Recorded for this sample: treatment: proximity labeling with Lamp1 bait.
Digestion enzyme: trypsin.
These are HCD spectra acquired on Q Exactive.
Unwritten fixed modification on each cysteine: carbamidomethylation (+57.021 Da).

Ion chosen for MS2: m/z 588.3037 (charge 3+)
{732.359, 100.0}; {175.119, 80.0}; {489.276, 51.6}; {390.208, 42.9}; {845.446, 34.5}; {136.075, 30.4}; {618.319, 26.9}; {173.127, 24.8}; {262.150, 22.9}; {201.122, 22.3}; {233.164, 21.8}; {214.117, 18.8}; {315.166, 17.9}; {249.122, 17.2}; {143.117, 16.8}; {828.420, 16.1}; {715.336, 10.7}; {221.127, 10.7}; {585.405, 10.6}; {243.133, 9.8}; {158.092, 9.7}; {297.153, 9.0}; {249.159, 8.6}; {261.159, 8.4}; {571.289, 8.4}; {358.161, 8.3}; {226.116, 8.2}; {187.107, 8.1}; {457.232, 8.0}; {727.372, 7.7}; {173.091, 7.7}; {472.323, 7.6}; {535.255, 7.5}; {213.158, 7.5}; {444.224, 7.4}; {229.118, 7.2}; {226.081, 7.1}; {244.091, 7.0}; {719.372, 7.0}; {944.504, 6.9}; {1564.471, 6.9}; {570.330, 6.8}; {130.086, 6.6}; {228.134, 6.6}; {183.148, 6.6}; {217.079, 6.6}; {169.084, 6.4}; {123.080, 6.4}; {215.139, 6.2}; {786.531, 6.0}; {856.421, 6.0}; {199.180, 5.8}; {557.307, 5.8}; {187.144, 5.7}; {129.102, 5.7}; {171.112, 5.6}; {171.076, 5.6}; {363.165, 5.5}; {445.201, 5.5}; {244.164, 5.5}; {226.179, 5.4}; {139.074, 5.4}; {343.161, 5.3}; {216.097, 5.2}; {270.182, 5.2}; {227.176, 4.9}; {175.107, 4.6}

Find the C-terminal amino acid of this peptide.
Residue: arginine (R).

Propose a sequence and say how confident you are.
GGVTFLEDVLNEVQSR (99%)

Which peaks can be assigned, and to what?
158.092 is y1-NH3; 173.127 is int VT-CO; 175.119 is y1; 201.122 is int VT; 213.158 is int VL; 214.117 is b3; 215.139 is int LE-CO; 216.097 is int QS; 221.127 is int TF-CO; 226.081 is int NE-H2O; 228.134 is int LN; 229.118 is int EV; 233.164 is int FL-CO; 243.133 is int LE; 244.091 is int NE; 249.122 is int TF; 261.159 is int FL; 262.150 is y2; 297.153 is b4-H2O; 315.166 is b4; 343.161 is int NEV; 358.161 is int LED; 390.208 is y3; 444.224 is b5-H2O; 489.276 is y4; 557.307 is b6-H2O; 618.319 is y5; 715.336 is y6-NH3; 732.359 is y6; 828.420 is y7-NH3; 845.446 is y7; 944.504 is y8

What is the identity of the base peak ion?
The peak at m/z 732.359 belongs to y6, i.e. the last 6 residues (NEVQSR), charge 1+.

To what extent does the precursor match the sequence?
By calculation the m/z is 588.3039, which means an error of -0.3 ppm.

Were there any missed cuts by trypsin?
None present.